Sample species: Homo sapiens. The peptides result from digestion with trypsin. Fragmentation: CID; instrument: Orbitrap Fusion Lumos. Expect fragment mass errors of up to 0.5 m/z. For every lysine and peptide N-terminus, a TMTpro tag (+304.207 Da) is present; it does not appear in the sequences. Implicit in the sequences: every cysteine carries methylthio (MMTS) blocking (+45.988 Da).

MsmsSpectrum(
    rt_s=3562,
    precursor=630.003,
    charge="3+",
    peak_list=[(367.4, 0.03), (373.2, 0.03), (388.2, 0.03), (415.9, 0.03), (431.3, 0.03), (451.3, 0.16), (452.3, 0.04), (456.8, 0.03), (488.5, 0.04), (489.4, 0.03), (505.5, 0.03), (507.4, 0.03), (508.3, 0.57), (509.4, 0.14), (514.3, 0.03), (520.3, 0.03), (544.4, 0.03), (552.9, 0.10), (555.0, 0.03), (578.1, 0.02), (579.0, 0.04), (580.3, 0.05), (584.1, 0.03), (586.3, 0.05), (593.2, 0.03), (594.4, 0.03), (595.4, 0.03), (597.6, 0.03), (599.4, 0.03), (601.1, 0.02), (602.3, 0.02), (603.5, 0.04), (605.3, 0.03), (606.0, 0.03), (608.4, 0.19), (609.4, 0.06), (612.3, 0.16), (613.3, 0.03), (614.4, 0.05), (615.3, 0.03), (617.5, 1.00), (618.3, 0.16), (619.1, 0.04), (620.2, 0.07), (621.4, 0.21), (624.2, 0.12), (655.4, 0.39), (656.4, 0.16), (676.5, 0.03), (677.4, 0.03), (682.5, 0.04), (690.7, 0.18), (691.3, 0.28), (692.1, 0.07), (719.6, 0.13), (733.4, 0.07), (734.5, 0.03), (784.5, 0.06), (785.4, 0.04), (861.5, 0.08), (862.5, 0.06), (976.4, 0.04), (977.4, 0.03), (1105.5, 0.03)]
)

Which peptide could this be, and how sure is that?
* DAELQDQEFGK	firm

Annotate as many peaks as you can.
ion	m/z
y1	451.3
y1 isotope	452.3
y5++	456.8
y2	508.3
y2 isotope	509.4
y6++	514.3
b7++	552.9
b3-H2O	602.3
b8-H2O++	608.4
b8++	617.5
precursor-H2O+++	624.2
y3	655.4
y3 isotope	656.4
b10++	719.6
b4	733.4
b4 isotope	734.5
y4	784.5
b5	861.5
b6	976.4

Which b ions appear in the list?
b4, b5, b6, b7, b8 and b10.

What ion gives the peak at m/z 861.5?
m/z 861.5 corresponds to b5, i.e. the first 5 residues (DAELQ), charge 1+.